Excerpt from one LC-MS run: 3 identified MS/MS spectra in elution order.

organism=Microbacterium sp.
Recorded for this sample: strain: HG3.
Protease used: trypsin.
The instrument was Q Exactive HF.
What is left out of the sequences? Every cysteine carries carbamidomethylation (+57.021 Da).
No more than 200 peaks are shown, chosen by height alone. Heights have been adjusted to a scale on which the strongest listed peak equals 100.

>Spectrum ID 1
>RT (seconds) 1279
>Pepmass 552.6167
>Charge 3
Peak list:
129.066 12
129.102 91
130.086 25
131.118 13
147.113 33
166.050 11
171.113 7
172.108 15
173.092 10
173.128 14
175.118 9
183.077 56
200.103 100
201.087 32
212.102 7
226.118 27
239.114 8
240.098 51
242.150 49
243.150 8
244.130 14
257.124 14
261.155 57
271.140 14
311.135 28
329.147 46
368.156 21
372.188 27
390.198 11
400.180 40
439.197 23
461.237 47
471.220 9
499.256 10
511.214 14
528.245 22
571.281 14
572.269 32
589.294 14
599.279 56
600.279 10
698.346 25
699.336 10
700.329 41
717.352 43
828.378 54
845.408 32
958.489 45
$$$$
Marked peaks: 147.11 y1 | 261.16 y2 | 390.20 y3 | 461.24 y4 | 589.29 y5 | 717.35 y6 | 845.41 y7 | 958.49 y8 | 200.10 b2 | 271.14 b3 | 400.18 b4 | 528.25 b5 | 599.28 b6 | 698.35 b7 | 129.10 y1-H2O | 130.09 y1-NH3 | 244.13 y2-NH3 | 372.19 y3-H2O | 571.28 y5-H2O | 572.27 y5-NH3 | 699.34 y6-H2O | 700.33 y6-NH3 | 828.38 y7-NH3 | 183.08 b2-NH3 | 511.21 b5-NH3 | 172.11 a2 | 171.11 internal AV | 173.09 internal AE-CO | 201.09 internal AE | 242.15 internal LQ | 257.12 internal QQ | 311.14 internal QAE-H2O | 329.15 internal QAE | 600.28 b6 iso1
Interpretation: AQAEQAVLQQQAENK, 0.99
Monoisotopic mass: 1654.8275 Da | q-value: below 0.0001

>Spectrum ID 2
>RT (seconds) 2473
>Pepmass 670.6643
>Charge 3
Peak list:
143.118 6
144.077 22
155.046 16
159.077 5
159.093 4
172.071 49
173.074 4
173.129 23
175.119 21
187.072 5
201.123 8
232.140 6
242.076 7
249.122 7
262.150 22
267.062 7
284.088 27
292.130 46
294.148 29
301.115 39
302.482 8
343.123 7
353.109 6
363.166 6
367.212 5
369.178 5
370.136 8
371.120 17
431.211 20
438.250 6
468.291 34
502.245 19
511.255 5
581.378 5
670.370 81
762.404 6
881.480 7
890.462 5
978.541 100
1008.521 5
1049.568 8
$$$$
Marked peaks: 294.15 y2 | 431.21 y3 | 502.25 y4 | 762.40 y6 | 890.46 y7 | 172.07 b2 | 301.12 b3 | 367.21 y3-CH4SO | 438.25 y4-CH4SO | 155.05 b2-NH3 | 284.09 b3-NH3 | 370.14 b4-H2O | 371.12 b4-NH3 | 144.08 a2 | 159.08 internal GE-CO | 173.13 internal SI-CO | 187.07 internal GE | 201.12 internal SI | 249.12 internal FT | 173.07 b2 iso1
Interpretation: NGESIFTDQKQFLAHM[Oxidation]K, 0.90
Monoisotopic mass: 2008.9677 Da | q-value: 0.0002

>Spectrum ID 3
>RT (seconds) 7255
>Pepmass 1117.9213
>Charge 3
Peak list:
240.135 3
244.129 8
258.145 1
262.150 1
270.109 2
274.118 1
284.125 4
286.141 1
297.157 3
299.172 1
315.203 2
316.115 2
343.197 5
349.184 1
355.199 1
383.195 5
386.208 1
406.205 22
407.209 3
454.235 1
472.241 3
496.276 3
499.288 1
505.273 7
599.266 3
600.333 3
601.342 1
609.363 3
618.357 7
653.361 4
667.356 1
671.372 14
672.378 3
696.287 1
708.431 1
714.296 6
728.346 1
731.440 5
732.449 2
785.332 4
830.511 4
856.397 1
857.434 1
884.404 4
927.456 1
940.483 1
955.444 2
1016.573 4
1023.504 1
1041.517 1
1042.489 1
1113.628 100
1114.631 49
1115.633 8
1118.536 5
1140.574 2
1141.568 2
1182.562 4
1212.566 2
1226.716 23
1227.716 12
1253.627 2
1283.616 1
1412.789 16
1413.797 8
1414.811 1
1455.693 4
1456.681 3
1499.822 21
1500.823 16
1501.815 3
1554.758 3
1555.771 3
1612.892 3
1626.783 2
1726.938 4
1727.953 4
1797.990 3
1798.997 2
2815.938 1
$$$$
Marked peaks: 262.15 y2 | 349.18 y3 | 406.21 y4 | 505.27 y5 | 618.36 y6 | 731.44 y7 | 830.51 y8 | 1016.57 y10 | 1113.63 y11 | 1226.72 y12 | 1412.79 y13 | 1499.82 y14 | 1612.89 y15 | 1726.94 y16 | 1797.99 y17 | 244.13 b3 | 343.20 b4 | 472.24 b5 | 600.33 b6 | 671.37 b7 | 940.48 b10 | 1041.52 b11 | 1455.69 b15 | 728.35 b15++ | 1554.76 b16 | 454.24 b5-H2O | 653.36 b7-H2O | 1023.50 b11-H2O | 315.20 a4 | 240.14 internal EK-H2O | 258.15 internal EK | 270.11 internal PGD | 274.12 internal SW | 284.13 internal PGE | 286.14 internal DAV | 299.17 internal ANL | 316.12 internal EDA | 383.20 internal PGEV | 496.28 internal PGEVI | 599.27 internal PGDTVE | 609.36 internal PGEVIL | 407.21 y4 iso1 | 601.34 b6 iso1 | 672.38 b7 iso1 | 732.45 y7 iso1 | 1114.63 y11 iso1 | 1115.63 y11 iso2 | 1227.72 y12 iso1 | 1413.80 y13 iso1 | 1414.81 y13 iso2 | 1500.82 y14 iso1 | 1501.82 y14 iso2 | 1555.77 b16 iso1 | 1727.95 y16 iso1 | 1799.00 y17 iso1
Interpretation: TAAVEKAPGDTVEDAVANLSWLPGEVILVGSSR, 0.99
Monoisotopic mass: 3350.7358 Da | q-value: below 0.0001